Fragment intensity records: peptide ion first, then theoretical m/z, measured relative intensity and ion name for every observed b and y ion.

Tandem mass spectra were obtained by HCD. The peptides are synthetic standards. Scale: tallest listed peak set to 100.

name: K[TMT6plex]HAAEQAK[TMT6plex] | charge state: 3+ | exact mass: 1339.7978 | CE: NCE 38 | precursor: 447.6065
(248.166 100) (b(2)(2+))
(283.684 53) (b(3)(2+))
(319.203 12) (b(4)(2+))
(376.276 21) (y(1))
(383.724 6) (b(5)(2+))
(447.313 32) (y(2))
(447.753 3) (b(6)(2+))
(495.324 13) (b(2))
(566.361 4) (b(3))
(575.371 14) (y(3))
(704.414 10) (y(4))
(775.451 12) (y(5))
(846.488 3) (y(6))

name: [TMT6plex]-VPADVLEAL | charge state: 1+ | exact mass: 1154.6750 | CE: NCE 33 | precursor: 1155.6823
(329.239 100) (b(1))
(426.291 3) (b(2))
(497.328 9) (b(3))
(612.355 79) (b(4))
(711.424 33) (b(5))
(824.508 23) (b(6))
(827.451 14) (y(8))
(953.551 31) (b(7))
(1024.588 14) (b(8))

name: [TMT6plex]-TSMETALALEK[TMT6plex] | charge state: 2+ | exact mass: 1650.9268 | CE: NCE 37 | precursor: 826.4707
(331.218 27) (b(1))
(376.276 100) (y(1))
(418.250 25) (b(2))
(505.318 31) (y(2))
(549.290 14) (b(3))
(618.402 23) (y(3))
(678.333 26) (b(4))
(689.440 29) (y(4))
(779.381 28) (b(5))
(802.524 16) (y(5))
(850.418 43) (b(6))
(873.561 11) (y(6))
(963.502 36) (b(7))
(974.608 12) (y(7))
(1034.539 31) (b(8))
(1103.651 9) (y(8))
(1147.623 13) (b(9))
(1276.666 16) (b(10))
(1321.724 10) (y(10))

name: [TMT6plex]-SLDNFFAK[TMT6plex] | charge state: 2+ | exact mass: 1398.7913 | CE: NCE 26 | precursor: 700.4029
(317.202 18) (b(1))
(376.276 30) (y(1))
(430.286 16) (b(2))
(447.313 25) (y(2))
(545.313 100) (b(3))
(594.381 19) (y(3))
(659.356 14) (b(4))
(741.450 13) (y(4))
(806.425 20) (b(5))
(855.493 89) (y(5))
(953.493 19) (b(6))
(970.520 18) (y(6))
(1024.530 18) (b(7))
(1083.604 18) (y(7))

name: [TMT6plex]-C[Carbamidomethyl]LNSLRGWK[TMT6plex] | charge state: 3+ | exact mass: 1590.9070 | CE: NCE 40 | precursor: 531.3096
(310.192 2) (y(3)(2+))
(376.276 100) (y(1))
(388.242 7) (y(4)(2+))
(390.201 49) (b(1))
(444.784 6) (y(5)(2+))
(487.276 11) (b(6)(2+))
(488.301 12) (y(6)(2+))
(503.285 26) (b(2))
(515.787 5) (b(7)(2+))
(545.322 6) (y(7)(2+))
(562.355 30) (y(2))
(601.864 13) (y(8)(2+))
(617.328 43) (b(3))
(619.377 74) (y(3))
(704.360 47) (b(4))
(817.444 13) (b(5))
(1030.567 3) (b(7))